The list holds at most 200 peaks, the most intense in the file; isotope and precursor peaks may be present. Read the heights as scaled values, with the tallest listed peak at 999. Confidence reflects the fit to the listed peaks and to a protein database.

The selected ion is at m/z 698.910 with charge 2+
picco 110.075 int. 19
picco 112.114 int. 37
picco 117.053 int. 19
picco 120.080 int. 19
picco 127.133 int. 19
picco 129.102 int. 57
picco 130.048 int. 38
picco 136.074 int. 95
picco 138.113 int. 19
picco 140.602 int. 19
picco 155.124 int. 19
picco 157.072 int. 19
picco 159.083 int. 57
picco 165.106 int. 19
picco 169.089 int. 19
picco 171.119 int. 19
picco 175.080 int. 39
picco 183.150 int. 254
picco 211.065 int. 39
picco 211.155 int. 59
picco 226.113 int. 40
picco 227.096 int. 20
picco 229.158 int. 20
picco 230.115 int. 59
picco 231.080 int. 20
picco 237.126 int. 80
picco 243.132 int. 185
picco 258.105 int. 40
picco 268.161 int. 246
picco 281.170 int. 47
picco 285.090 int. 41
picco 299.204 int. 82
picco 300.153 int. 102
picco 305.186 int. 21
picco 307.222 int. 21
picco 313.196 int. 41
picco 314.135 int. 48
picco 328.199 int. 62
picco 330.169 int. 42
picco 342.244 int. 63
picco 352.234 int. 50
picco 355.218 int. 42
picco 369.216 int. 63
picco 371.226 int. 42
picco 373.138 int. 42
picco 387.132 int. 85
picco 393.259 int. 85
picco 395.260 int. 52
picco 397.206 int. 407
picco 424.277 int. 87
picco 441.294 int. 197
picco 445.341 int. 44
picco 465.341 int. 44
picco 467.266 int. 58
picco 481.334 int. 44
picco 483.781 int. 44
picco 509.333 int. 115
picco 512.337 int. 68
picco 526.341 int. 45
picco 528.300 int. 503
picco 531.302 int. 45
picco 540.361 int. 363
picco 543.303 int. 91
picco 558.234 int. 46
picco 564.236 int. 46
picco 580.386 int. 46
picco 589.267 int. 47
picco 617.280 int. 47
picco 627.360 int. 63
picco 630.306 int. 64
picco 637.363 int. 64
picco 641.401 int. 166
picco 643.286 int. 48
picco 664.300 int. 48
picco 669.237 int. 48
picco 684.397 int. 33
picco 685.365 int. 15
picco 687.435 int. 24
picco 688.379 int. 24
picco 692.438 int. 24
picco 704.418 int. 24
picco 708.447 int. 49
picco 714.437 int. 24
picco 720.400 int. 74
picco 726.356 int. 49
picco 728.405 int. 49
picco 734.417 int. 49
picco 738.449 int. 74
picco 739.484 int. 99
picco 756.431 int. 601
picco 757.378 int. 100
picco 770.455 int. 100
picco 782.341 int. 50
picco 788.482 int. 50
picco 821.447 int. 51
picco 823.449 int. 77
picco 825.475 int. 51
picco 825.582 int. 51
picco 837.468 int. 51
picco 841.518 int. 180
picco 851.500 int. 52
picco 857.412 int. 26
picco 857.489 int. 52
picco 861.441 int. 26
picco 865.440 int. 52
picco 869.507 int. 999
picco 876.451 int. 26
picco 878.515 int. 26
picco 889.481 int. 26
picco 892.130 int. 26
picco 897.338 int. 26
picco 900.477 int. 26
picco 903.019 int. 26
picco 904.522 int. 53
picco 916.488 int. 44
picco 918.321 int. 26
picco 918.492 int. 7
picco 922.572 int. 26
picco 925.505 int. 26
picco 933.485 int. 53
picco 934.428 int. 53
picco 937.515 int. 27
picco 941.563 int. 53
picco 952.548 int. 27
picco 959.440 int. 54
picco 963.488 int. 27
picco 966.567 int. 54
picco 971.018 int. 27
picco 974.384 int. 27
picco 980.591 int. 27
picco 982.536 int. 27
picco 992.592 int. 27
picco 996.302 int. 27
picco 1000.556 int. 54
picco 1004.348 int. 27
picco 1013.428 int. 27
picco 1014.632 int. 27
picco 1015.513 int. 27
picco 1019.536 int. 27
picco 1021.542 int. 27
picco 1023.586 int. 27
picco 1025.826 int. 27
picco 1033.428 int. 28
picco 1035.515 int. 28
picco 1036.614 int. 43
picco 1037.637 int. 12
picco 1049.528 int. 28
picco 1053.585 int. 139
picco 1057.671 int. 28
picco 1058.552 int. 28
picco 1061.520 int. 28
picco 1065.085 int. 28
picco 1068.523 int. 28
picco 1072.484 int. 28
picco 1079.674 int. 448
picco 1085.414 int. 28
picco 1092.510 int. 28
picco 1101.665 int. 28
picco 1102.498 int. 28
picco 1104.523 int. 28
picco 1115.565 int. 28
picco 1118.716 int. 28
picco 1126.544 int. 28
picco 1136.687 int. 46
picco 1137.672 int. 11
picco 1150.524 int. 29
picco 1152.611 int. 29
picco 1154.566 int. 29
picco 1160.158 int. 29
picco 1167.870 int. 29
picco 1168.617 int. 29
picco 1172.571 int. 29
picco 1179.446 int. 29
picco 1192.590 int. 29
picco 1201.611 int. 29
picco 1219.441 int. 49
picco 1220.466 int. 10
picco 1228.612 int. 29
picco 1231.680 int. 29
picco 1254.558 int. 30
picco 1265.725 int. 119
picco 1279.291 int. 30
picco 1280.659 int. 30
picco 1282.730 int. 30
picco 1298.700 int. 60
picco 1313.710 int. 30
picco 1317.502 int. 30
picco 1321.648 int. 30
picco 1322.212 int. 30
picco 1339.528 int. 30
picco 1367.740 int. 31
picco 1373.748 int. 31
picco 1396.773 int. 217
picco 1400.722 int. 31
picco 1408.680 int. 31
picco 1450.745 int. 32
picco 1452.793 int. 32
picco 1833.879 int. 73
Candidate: KGIAAVTDIPLGEI (near certain)
PTMs: none | Share of listed intensity explained: 39% | From protein: Acid ceramidase (ASAH1, Q13510) | Location: 117-130 | Protein's organism: Homo sapiens
Assignments:
m/z 243.13: y2-18
m/z 299.20: b3
m/z 300.15: y3-18
m/z 330.17: int. TDI
m/z 352.23: b4-18
m/z 397.21: int. PLGE
m/z 441.29: b5
m/z 483.78: b10^2
m/z 528.30: y5
m/z 531.30: b11-18^2
m/z 540.36: b6
m/z 641.40: b7
m/z 738.45: b8-18
m/z 756.43: b8
m/z 841.52: a9
m/z 851.50: b9-18
m/z 857.49: y8
m/z 869.51: b9
m/z 966.57: b10
m/z 1079.67: b11
m/z 1136.69: b12
m/z 1137.67: b12 iso1
m/z 1265.73: b13

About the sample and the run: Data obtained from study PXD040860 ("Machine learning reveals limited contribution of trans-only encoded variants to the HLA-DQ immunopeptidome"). The sample was sourced from Homo sapiens. The sample: run type: fraction series; strain: IHW09063; material: HLA-homozygous B lymphoblastoid cells; medium: RPMI with 15% fetal bovine serum and sodium pyruvate; extract: HLA-DQ-bound peptides (SPVL3 antibody affinity eluate); fraction: RP-HPLC fraction 24. Proteolytic digestion was not part of the sample preparation. Instrument for these spectra: TripleTOF 5600.